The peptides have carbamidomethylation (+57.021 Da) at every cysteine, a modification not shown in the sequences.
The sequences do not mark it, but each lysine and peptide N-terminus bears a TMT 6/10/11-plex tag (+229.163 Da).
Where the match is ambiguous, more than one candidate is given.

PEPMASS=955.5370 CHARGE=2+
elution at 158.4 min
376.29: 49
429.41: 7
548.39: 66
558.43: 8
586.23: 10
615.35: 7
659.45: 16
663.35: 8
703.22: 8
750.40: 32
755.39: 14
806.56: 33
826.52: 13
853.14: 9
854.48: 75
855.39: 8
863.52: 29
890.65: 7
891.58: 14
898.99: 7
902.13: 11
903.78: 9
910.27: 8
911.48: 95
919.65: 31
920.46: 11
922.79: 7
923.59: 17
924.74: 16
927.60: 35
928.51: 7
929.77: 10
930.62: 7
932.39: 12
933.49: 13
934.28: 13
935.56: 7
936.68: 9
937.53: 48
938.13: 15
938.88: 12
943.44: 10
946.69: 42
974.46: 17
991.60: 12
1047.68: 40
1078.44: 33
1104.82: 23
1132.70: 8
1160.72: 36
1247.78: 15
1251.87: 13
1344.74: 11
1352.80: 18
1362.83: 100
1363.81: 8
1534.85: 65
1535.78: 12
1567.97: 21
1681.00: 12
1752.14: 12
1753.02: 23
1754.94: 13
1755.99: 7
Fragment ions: 376.29 y1 +K; 548.39 y3 +GD; 663.35 y4 +D; 750.40 y5 +S; 863.52 y6 +L; 991.60 y7 +Q; 1104.82 y8 +L; 1251.87 y9 +F; 1352.80 y10 +T; 1567.97 y12 +SQ; 558.43 b3 +LSQ; 659.45 b4 +T; 806.56 b5 +F; 919.65 b6 +L; 1047.68 b7 +Q; 1160.72 b8 +L; 1247.78 b9 +S; 1362.83 b10 +D; 1534.85 b12 +GD; 1344.74 b10-H2O; 891.58 a6; 946.69 parent-H2O++; 920.46 b6 isotope; 1363.81 b10 isotope; 1535.78 b12 isotope
Candidates, best first:
* LSQTFLQLSDGDK | 99%
Chemical formula: C79[13C]8H142N18[15N]2O27
Monoisotopic mass: 1909.0562 Da
Matched intensity: 52%
Backbone bonds with an ion: 10 of 12
Precursor neutral mass: 1909.059 Da
Order not shown by the fragments: S2-Q3, G11-D12

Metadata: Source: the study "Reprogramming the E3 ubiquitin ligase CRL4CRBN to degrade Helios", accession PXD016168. Source organism: Homo sapiens. Conditions of this sample: run type: fraction series; strain: Jurkat; material: cells; health: T-cell acute lymphoblastic leukemia cell line; time: 4 hours; tmt channels: vehicle (DMSO) x3, ALV1 1 µM, ALV2 1 µM; fraction: 11. Proteins were subjected to digestion with trypsin. Instrument: Orbitrap Fusion Lumos (fragmentation by CID). The fragment scans are low resolution (about ±0.5 m/z).